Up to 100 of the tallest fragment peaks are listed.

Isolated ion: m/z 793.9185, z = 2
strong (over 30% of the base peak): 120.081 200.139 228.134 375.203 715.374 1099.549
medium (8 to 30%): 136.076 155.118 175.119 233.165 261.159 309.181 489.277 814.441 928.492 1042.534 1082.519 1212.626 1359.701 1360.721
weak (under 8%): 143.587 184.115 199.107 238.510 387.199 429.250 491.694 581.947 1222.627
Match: NIFLGNNVPETGGVR - near certain
Formula: C69H111N21O22 | Intensity explained: 84% | Bonds covered: 9 of 14 | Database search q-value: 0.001 | Protein: Poly(Beta-D-mannuronate) lyase (GCM10007049_38010, A0A918QDU8) | Protein's organism: Echinicola pacifica | Residues the ladder does not order: N1-I2, P9-E10, T11-V14
Peak identities: y1 +R = 175.12, y5 = 489.28, y7 +PE = 715.37, y8 +V = 814.44, y9 +N = 928.49, y10 +N = 1042.53, y11 +G = 1099.55, y12 +L = 1212.63, y13 +F = 1359.70, b2 +NI = 228.13, b3 +F = 375.20, y11-NH3 = 1082.52, a2 = 200.14, int. IF-CO = 233.17, int. IF = 261.16, imm(F) = 120.08

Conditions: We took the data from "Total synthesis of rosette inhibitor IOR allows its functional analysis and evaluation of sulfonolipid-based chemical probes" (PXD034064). Proteins were proteolysed with trypsin.